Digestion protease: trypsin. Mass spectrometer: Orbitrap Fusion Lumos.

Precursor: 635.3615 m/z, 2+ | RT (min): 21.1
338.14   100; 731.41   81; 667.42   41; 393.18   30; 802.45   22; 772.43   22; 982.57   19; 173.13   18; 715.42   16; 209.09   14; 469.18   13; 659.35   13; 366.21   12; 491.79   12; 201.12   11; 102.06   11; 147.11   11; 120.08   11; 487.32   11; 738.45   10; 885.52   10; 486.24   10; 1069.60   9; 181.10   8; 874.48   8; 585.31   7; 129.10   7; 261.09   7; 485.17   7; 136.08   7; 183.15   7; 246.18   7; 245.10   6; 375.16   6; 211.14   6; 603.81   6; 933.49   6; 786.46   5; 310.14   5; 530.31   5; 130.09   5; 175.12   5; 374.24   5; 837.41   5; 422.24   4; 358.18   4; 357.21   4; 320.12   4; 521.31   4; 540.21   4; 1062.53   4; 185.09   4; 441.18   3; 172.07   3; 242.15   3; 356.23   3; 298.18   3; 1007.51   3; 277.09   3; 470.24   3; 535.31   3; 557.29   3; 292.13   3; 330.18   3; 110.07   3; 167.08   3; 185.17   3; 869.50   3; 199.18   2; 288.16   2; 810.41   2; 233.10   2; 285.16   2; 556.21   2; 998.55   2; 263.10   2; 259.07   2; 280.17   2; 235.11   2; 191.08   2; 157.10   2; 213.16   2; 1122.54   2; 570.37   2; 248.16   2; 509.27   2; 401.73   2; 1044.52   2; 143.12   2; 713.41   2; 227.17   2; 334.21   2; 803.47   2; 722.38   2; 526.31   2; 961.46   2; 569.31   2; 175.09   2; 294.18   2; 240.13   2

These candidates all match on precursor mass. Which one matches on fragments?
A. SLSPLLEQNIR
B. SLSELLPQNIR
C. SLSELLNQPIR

A, namely SLSPLLEQNIR. Matched b and y fragment ions: 11 for A, 8 for B and 7 for C.

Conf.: firm, 99%
Annotation:
- immonium E, 102.06
- a(2)+, 173.13
- y(1)+, 175.12
- b(2)+, 201.12
- b(3)+, 288.16
- y(8)++, 491.79
- y(4)+, 530.31
- y(9)++, 535.31
- y(5)+, 659.35
- y(6)+, 772.43
- y(7)+, 885.52
- y(8)+, 982.57
- y(9)+, 1069.60